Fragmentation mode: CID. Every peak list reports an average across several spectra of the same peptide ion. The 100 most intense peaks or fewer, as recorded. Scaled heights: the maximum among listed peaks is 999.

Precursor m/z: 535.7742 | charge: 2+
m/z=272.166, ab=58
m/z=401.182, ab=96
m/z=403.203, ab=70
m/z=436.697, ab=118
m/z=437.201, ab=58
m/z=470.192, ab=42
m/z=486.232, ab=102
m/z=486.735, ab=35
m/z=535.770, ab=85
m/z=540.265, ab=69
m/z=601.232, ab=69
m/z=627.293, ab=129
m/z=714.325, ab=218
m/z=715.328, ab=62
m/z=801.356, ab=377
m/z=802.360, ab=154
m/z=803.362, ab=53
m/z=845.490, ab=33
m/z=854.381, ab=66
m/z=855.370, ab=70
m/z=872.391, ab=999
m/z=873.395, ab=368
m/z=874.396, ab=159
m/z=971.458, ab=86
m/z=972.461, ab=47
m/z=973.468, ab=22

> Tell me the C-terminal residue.
R = arginine.

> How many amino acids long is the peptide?
The peptide is 10 residues long.

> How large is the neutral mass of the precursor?
Multiplying (m/z − 1.00728) by 2 gives a neutral mass of 1069.534 Da.

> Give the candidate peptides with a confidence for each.
VVASSSHMPR, probability 0.99

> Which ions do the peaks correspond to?
272.166 -> y2, 401.182 -> y7(2+), 403.203 -> y3, 436.697 -> y8(2+), 437.201 -> y8(2+)+i, 486.232 -> y9(2+), 486.735 -> y9(2+)+i, 535.770 -> prec(2+), 540.265 -> y4, 627.293 -> y5, 714.325 -> y6, 715.328 -> y6+i, 801.356 -> y7, 802.360 -> y7+i, 803.362 -> y7+2i, 854.381 -> y8-18, 855.370 -> y8-17, 872.391 -> y8, 873.395 -> y8+i, 874.396 -> y8+2i, 971.458 -> y9, 972.461 -> y9+i, 973.468 -> y9+2i

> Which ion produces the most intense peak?
That's y8 at m/z 872.391, in other words the last 8 residues (ASSSHMPR), charge 1+.